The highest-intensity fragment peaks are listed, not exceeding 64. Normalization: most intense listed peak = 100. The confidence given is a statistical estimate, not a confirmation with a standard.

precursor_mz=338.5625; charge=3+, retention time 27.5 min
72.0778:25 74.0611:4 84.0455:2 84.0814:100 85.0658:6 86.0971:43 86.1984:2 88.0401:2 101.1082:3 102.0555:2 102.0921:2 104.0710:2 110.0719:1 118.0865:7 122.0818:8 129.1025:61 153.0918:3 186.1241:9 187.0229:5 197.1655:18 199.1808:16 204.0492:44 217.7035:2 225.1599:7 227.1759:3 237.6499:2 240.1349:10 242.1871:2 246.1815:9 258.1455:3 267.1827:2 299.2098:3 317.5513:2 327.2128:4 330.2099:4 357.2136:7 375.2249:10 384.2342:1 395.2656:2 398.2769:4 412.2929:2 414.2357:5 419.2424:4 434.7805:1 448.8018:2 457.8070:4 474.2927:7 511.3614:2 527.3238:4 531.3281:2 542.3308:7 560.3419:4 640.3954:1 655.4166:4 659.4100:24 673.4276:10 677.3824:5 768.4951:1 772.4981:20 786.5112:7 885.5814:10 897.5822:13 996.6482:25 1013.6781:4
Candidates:
- KIIGKVEKV (99%)
PTMs: none; Chemical formula: C47H88N12O12; Theoretical neutral mass: 1012.6645 Da; Error: +1.2 ppm; Matched intensity: 46%; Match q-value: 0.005; Protein: Axin-1 (AXIN1, O15169); Order taken from the database: none
Ion assignments: 84.0814 -> immonium K-NH3 | 86.0971 -> immonium L/I | 659.4100 -> y6 | 772.4981 -> y7 | 375.2249 -> y3 | 885.5814 -> y8 | 246.1815 -> y2 | 118.0865 -> y1 | 357.2136 -> y3-H2O | 474.2927 -> y4 | 225.1599 -> b2-NH3 | 414.2357 -> internal GKVE | 1013.6781 -> p | 330.2099 -> y6++ | 398.2769 -> internal IGKV | 299.2098 -> internal IGK | 101.1082 -> a1 | 84.0455 -> immonium E-H2O | 412.2929 -> b4 | 242.1871 -> b2 | 395.2656 -> b4-NH3 | 102.0555 -> immonium E | 237.6499 -> y4++ | 448.8018 -> b8++ | 434.7805 -> y8-NH3++ | 768.4951 -> b7

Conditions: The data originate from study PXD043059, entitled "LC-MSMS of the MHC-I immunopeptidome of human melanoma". organism=Homo sapiens. The sample: extract: MHC class I immunoprecipitated peptides. The peptides were analyzed without enzymatic digestion. Note that the instrument was orbitrap.